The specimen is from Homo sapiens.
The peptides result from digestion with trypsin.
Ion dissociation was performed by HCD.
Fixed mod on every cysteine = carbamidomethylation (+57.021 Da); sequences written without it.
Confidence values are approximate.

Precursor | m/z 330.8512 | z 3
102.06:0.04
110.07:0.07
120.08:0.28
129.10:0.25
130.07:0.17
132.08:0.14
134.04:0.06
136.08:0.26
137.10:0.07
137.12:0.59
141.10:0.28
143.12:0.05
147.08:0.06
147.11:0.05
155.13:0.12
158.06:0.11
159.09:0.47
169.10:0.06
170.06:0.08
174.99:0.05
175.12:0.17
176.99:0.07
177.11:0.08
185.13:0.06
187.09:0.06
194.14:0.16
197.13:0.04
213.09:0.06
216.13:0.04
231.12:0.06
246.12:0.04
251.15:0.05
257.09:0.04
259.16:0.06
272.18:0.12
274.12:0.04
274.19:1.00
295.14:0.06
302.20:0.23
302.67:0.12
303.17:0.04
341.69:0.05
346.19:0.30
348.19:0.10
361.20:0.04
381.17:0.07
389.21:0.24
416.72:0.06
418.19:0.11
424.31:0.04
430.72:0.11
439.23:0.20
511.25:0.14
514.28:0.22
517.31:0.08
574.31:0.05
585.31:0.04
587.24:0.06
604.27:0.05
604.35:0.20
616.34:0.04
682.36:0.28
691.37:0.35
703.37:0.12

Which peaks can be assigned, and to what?
y1+ (175.12), y2+ (274.19), y3+ (389.21), y4+ (517.31), y4++ (259.16), y5++ (302.67), y6+ (691.37), y6++ (346.19), y7++ (439.23), y7-NH3++ (430.72), a2+ (272.18), int SSKD (418.19), Imm-W (159.09)

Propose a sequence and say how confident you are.
#1 LWSSKDVR | 0.99

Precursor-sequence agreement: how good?
Theoretical m/z = 330.8504, thus error = +2.4 ppm.

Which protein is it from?
Beta-hexosaminidase subunit beta (HEXB, P07686), residues 513 to 520.

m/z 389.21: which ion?
You are looking at y3+ at m/z 389.21, which corresponds to the last 3 residues (DVR), charge 1+.

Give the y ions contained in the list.
y1, y2, y3, y4, y5, y6 and y7.